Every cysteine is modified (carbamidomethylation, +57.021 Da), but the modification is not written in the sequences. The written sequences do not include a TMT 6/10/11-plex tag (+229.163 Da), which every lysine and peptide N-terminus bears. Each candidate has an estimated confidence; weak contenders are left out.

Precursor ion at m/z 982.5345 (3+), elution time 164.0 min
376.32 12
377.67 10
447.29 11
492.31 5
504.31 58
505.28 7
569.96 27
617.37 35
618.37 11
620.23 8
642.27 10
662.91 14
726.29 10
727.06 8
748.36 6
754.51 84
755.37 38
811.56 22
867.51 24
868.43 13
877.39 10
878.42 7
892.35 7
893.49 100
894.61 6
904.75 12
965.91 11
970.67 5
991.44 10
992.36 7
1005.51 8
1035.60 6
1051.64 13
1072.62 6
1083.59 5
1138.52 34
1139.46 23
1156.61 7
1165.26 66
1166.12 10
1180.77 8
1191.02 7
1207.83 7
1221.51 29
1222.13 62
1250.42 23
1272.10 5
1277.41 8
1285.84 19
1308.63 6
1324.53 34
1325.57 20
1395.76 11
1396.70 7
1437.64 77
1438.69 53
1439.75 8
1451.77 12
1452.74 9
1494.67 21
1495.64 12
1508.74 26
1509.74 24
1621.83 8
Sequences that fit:
  YVQQENFWIGPSSEALIHLGAK [99%]
Formula: C131[13C]8H211N31[15N]2O37; Cleavages seen: 17 of 21; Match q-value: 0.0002; Protein match: Inactive rhomboid protein 1 (RHBDF1, Q96CC6); Taxon: Homo sapiens; Neutral mass: 2944.582 Da
Peak labels: 376.32: y1; 377.67: y5++; 447.29: y2; 492.31: b2; 504.31: y3; 505.28: y3 13C; 569.96: b7++; 617.37: y4; 618.37: y4 13C; 620.23: b3; 662.91: b8++; 726.29: y12++; 748.36: b4; 754.51: y5; 755.37: y5 13C; 811.56: y14++; 867.51: y6; 868.43: y6 13C; 877.39: b5; 878.42: b5 13C; 904.75: y15++; 991.44: b6; 992.36: b6 13C; 1051.64: y8; 1138.52: b7; 1139.46: b7 13C; 1165.26: b18++; 1180.77: y9; 1222.13: b19++; 1250.42: b20++; 1285.84: b21++; 1324.53: b8; 1325.57: b8 13C; 1437.64: b9; 1438.69: b9 13C; 1451.77: y12; 1452.74: y12 13C; 1494.67: b10; 1495.64: b10 13C; 1508.74: y13; 1509.74: y13 13C; 1621.83: y14

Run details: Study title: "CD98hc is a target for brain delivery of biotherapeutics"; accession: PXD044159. Sample species: Homo sapiens. Digestion was done with trypsin. Spectra were acquired by CID fragmentation; the instrument was Orbitrap Fusion. Fragments were measured at unit resolution, so match them within 0.5 m/z.